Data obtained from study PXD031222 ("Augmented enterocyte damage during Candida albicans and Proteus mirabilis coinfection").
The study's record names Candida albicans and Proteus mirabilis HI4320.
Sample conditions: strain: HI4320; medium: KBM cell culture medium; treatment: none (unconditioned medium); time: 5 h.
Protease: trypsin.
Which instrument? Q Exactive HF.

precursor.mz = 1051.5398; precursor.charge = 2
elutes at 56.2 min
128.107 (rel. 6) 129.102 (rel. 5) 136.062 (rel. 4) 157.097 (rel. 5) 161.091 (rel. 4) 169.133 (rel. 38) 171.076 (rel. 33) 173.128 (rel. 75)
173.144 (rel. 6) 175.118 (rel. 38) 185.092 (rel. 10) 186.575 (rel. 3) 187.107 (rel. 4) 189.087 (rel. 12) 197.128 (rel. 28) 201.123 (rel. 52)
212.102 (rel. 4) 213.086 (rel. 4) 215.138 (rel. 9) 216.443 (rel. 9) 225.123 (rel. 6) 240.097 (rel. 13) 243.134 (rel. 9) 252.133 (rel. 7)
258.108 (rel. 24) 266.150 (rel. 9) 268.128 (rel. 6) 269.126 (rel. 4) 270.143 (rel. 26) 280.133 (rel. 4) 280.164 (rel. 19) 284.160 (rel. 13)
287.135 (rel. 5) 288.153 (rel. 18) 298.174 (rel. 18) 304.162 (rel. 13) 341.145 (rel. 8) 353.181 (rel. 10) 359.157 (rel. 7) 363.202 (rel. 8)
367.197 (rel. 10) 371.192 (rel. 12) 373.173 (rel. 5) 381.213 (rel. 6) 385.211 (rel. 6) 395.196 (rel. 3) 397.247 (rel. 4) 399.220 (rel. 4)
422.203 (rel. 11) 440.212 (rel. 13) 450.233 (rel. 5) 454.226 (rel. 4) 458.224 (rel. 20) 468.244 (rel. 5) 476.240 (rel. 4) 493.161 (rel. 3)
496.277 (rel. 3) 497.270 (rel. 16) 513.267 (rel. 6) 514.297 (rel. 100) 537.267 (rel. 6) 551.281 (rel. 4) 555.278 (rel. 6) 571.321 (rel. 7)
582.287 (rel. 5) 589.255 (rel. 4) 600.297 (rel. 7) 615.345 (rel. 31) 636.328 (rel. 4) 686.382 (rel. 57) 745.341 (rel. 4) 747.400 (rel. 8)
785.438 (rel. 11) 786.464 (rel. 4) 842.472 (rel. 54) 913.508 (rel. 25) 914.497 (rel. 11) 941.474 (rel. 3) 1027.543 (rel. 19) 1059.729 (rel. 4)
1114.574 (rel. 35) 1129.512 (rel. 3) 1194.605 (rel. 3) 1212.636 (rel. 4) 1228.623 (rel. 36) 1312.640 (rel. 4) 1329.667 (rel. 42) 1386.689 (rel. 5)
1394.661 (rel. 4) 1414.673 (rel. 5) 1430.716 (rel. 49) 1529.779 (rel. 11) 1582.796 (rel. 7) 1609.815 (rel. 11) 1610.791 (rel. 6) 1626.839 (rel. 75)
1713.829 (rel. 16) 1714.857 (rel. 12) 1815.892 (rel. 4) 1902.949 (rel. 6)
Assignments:
175.118 y1 +R
304.162 y2 +E
514.297 y4 +PI
615.345 y5 +T
686.382 y6 +A
785.438 y7 +V
842.472 y8 +G
913.508 y9 +A
1027.543 y10 +N
1114.574 y11 +S
1228.623 y12 +N
1329.667 y13 +T
1430.716 y14 +T
1529.779 y15 +V
1626.839 y16 +P
201.123 b2 +TV
288.153 b3 +S
476.240 b5 +TS
287.135 y2-17
497.270 y4-17
1312.640 y13-17
1609.815 y16-17
270.143 b3-18
371.192 b4-18
458.224 b5-18
555.278 b6-18
173.128 a2
129.102 internal GV-28
157.097 internal GV
161.091 internal ST-28
169.133 internal PV-28
171.076 internal ST-18
185.092 internal SP
187.107 internal VS
189.087 internal ST
197.128 internal PV
215.138 internal IE-28
225.123 internal IE-18
243.134 internal IE
266.150 internal SPV-18
280.164 internal PVT-18
284.160 internal SPV
298.174 internal PVT
373.173 internal STSP
399.220 internal PVTT
513.267 internal PVTTN
600.297 internal PVTTNS
Peptide matches:
1. TVSTSPVTTNSNAGVATPIER, probability 0.99
Modified residues: none | Theoretical neutral mass: 2101.0651 Da | Bonds covered: 17 of 20 | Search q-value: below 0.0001 | Protein match: Lipoprotein (nlpD, B4F222) | Protein positions: 47-67 | Neutral mass: 2101.065 Da